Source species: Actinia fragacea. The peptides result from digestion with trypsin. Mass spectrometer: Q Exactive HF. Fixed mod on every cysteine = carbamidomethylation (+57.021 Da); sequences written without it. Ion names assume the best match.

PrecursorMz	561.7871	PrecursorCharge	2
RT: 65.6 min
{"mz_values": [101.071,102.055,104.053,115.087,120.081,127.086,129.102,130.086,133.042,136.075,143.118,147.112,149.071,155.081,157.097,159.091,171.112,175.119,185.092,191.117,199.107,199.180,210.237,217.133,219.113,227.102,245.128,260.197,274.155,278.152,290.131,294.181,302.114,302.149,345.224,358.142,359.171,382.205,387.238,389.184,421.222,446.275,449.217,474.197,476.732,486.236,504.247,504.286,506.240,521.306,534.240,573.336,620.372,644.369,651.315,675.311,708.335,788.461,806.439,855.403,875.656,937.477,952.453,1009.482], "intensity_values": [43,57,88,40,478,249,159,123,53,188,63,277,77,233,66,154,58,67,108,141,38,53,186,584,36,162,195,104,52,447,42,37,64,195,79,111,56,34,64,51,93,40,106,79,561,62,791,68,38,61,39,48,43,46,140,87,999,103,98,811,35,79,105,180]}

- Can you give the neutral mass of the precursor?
  Result 1121.560 Da; calc: (m/z − 1.00728) × 2.

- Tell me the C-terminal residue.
  Lysine, K.

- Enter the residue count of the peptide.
  The peptide has 10 residues.

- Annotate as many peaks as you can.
  * 102.055 = immonium E
* 104.053 = immonium M
* 120.081 = immonium F
* 127.086 = int(GP-CO)
* 129.102 = y1-H2O
* 130.086 = y1-NH3
* 143.118 = a2
* 147.112 = y1
* 155.081 = int(GP)
* 171.112 = b2
* 199.107 = int(PE-CO)
* 217.133 = int(PF-CO)
* 227.102 = int(PE)
* 245.128 = int(PF)
* 278.152 = y2
* 302.149 = int(GPF)
* 358.142 = int(PEM)
* 359.171 = int(GPFG)
* 389.184 = y3-H2O
* 449.217 = int(PFGF)
* 476.732 = y8²⁺
* 486.236 = y4-H2O
* 504.247 = y4
* 651.315 = y5
* 675.311 = int(PFGFPE)
* 708.335 = y6
* 855.403 = y7
* 952.453 = y8
* 1009.482 = y9

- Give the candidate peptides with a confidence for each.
  LGPFGFPEMK
Probability: 0.99
Also possible: none

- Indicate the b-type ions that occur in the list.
  b2.